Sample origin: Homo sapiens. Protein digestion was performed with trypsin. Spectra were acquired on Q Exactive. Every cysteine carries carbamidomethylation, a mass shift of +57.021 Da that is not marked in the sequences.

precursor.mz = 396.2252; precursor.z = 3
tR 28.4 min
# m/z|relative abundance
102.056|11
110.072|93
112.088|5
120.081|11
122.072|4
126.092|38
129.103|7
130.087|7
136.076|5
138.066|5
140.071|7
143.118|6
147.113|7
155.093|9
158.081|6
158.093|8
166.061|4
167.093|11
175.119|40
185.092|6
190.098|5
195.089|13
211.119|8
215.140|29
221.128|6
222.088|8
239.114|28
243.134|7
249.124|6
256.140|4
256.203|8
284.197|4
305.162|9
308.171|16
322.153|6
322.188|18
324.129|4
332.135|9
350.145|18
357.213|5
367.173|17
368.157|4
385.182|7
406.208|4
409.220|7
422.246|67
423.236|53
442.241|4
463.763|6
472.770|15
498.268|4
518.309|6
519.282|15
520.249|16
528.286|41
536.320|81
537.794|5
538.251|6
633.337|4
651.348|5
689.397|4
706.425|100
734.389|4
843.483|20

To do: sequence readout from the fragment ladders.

The 3+ precursor ion, m/z 396.2252, has neutral mass 1185.654 Da.

Starting from water plus a proton (19.018), the y series reads from the C-terminus:
y1 175.119: +156.101 = R
y2 322.188: +147.069 = F
y3 423.236: +101.048 = T
y4 536.320: +113.084 = L/I
y? 706.425: +170.105 = possibly A + V, or G + L/I
y? 843.483: +137.058 = H
MH+ exceeds the last y ion by 343.18, corresponding to an unresolved gap

The b-ion series, read from the N-terminus, with a start of 1.007 (one proton):
b2 243.134: +242.127 = possibly E + L/I, or K + N
b? 651.348: +408.214 = an unresolved gap

The complement of y 843.483 lies 101.05 from b 243.134: T

Result: [242.127]TH[170.105]LTFR, incomplete where a mass is shown. Mass does not tell L from I, so L stands for either.

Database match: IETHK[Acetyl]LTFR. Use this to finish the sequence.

242.127 = IE (calculated 242.127)
170.105 = K[Acetyl] (calculated 170.106)
The whole peptide comes to 1185.651 Da, against 1185.654 measured.

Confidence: fairly high
Peaks accounted for: y(1) 175.119; y(2) 322.188; y(3) 423.236; y(4) 536.320; y(5) 706.425; y(6) 843.483; y(6)++ 422.246; y(7)++ 472.770; b(2) 243.134; b(5) 651.348; y(1)-NH3 158.093; y(2)-NH3 305.162; y(3)-NH3 406.208; y(4)-H2O 518.309; y(5)-NH3 689.397; y(7)-H2O++ 463.763; y(8)-H2O++ 528.286; b(5)-H2O 633.337; b(8)-NH3++ 498.268; a(2) 215.140; internal TH-CO 211.119; internal TF-CO 221.128; internal TH 239.114; internal TF 249.124; internal K[Acetyl]L-CO 256.203; internal K[Acetyl]L 284.197; internal HK[Acetyl] 308.171; internal ETH-H2O 350.145; internal ETH 368.157; internal THK[Acetyl] 409.220; imm(E) 102.056; imm(H) 110.072; imm(R-NH3) 112.088; imm(F) 120.081; imm(K(ac)-NH3) 126.092; imm(K(ac)) 143.118